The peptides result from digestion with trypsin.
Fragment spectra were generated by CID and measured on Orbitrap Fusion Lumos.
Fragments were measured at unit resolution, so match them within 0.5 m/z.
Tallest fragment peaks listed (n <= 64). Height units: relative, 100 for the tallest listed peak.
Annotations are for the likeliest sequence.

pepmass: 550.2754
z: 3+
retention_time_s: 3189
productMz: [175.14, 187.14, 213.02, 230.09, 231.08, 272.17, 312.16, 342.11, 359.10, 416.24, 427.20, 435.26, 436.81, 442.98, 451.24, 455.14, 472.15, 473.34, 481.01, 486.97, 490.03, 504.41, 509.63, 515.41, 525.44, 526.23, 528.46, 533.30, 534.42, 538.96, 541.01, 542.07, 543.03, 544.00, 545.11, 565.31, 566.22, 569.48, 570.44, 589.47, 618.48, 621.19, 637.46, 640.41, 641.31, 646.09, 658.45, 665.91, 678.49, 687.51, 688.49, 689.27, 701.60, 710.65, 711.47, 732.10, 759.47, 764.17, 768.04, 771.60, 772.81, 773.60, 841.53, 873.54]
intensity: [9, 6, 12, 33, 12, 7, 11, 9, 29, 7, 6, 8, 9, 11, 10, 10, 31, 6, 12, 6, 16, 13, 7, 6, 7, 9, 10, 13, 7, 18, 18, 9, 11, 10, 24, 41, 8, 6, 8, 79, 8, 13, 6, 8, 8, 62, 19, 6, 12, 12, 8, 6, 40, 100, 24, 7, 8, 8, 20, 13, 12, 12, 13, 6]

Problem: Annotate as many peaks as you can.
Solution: 175.14 [y1 +R] | 451.24 [y3 +YL] | 565.31 [y4 +N] | 678.49 [y5 +L] | 841.53 [y6 +Y] | 490.03 [y7^2 +H] | 589.47 [y9^2 +AQ] | 646.09 [y10^2 +L] | 710.65 [y11^2 +E] | 768.04 [y12^2 +D] | 230.09 [b2 +ND] | 359.10 [b3 +E] | 472.15 [b4 +L] | 543.03 [b9^2] | 701.60 [y11-18^2] | 213.02 [b2-17] | 342.11 [b3-17] | 455.14 [b4-17] | 526.23 [b5-17] | 473.34 [b4 isotope] | 566.22 [y4 isotope]

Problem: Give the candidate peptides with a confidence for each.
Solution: NDELAQHYLNYLR [0.99]

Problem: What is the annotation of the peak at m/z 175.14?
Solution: m/z 175.14 = y1; the last residue (R), charge 1+.